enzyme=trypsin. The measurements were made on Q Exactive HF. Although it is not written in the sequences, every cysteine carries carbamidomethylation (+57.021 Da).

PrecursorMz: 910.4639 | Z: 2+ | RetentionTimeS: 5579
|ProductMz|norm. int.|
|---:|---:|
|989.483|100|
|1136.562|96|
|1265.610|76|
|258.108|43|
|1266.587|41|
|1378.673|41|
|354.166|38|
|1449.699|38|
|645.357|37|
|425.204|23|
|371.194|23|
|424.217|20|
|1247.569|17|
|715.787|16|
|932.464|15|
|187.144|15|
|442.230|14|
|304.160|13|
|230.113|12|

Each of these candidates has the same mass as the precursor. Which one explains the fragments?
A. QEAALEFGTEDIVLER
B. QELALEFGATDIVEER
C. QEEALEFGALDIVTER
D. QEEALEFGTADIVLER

B (QELALEFGATDIVEER). Matched b and y ions stand at 2 for A, 11 for B, 2 for C and 2 for D.

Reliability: very likely
Fragment annotation:
  230.113 a2+
  258.108 b2+
  304.160 y2+
  354.166 b3-NH3+
  371.194 b3+
  424.217 b4-H2O+
  425.204 b4-NH3+
  442.230 b4+
  645.357 y5+
  932.464 y8+
  989.483 y9+
  1136.562 y10+
  1247.569 y11-H2O+
  1265.610 y11+
  1378.673 y12+
  1449.699 y13+